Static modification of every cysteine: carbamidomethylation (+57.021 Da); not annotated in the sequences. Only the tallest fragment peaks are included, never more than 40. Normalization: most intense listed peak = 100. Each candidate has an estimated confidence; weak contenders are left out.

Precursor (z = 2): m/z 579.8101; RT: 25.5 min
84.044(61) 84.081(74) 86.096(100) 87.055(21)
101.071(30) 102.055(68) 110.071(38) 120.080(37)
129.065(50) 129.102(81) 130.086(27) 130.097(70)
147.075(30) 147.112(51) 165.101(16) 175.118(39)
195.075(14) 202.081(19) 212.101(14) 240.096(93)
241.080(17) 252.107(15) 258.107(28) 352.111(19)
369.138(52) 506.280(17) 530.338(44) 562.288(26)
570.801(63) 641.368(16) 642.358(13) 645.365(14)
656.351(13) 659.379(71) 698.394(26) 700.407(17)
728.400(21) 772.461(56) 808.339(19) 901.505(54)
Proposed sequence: EQELENLRK
ID confidence: confident, 99%
Monoisotopic mass: 1157.6041 Da | Backbone bonds with an ion: 5 of 8 | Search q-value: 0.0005 | From protein: Homer scaffold protein 2 (HOMER2, A0A671Y710) | Order taken from the database: E1-Q2, N6-R8
Ion assignments:
| m/z | ion |
|---|---|
| 84.044 | Imm-E-H2O |
| 84.081 | Imm-K-NH3 |
| 86.096 | Imm-L/I |
| 87.055 | Imm-N |
| 101.071 | Imm-Q |
| 102.055 | a1 |
| 129.102 | y1-H2O |
| 130.086 | y1-NH3 |
| 147.112 | y1 |
| 240.096 | b2-H2O |
| 241.080 | b2-NH3 |
| 258.107 | b2 |
| 369.138 | b3-H2O |
| 506.280 | y8-H2O++ |
| 530.338 | y4 |
| 570.801 | precursor-H2O++ |
| 641.368 | y5-H2O |
| 642.358 | y5-NH3 |
| 659.379 | y5 |
| 772.461 | y6 |
| 901.505 | y7 |

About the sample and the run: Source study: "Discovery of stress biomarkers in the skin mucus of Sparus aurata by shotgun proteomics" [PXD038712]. Sample: Sparus aurata. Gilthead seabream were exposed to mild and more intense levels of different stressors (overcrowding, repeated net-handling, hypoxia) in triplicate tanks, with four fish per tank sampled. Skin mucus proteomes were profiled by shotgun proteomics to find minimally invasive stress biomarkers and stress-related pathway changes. Conditions of this sample: material: skin mucus; treatment: hypoxia. The enzyme used for digestion was trypsin. Run on Q Exactive.